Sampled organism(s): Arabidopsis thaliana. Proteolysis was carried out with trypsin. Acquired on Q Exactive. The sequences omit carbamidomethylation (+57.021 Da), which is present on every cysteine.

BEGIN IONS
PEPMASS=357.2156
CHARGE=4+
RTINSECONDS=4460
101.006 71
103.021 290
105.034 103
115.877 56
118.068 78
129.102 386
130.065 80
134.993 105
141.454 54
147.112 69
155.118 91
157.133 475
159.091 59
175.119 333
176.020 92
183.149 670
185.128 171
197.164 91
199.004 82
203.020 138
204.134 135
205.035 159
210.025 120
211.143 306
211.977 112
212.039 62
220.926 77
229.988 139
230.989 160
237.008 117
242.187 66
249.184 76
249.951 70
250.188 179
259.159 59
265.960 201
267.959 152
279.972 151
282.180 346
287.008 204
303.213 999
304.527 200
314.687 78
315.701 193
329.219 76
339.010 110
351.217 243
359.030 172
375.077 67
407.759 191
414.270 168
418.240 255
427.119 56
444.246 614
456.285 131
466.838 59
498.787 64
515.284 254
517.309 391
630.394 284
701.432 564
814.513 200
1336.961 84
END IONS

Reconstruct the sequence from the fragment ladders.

The precursor appears at m/z 357.2156 with charge 4+; its neutral mass is 1424.833 Da.

Starting from water plus a proton (19.018), the y series reads from the C-terminus:
y1 175.119: +156.101 = R
y2 303.213: +128.094 = K
y3 418.240: +115.027 = D
y4 517.309: +99.069 = V
y5 630.394: +113.085 = L/I
y6 701.432: +71.038 = A
y7 814.513: +113.081 = L/I
From the final y ion to the whole peptide (MH+): 611.33 = a gap (residues unknown)

b-ion ladder, read starting at the N-terminus, from a single proton (1.007):
b2 242.187: +241.180 = a gap (could be K + L/I, in either order)
b3 329.219: +87.032 = S
b4 444.246: +115.027 = D
b5 515.284: +71.038 = A

From b 515.284, y 814.513 and the neutral mass: 97.05 = P

That gives [gap 241.180]SDAPLALVDKR; these steps do not settle the rest. I and L are not distinguished.

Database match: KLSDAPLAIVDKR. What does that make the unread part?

KL weighs 241.179, for the gap of 241.180.
Its calculated mass is 1424.835 Da, and the precursor gives 1424.833.

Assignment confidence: 0.99
Peak assignments:
175.12  y1 +R
303.21  y2 +K
418.24  y3 +D
517.31  y4 +V
259.16  y4++
630.39  y5 +I
315.70  y5++
701.43  y6 +A
351.22  y6++
814.51  y7 +L
407.76  y7++
456.29  y8++ +P
304.53  y8+++
242.19  b2 +KL
329.22  b3 +S
444.25  b4 +D
515.28  b5 +A
157.13  internal LA-CO
183.15  internal PL-CO
185.13  internal LA
211.14  internal PL
282.18  internal APL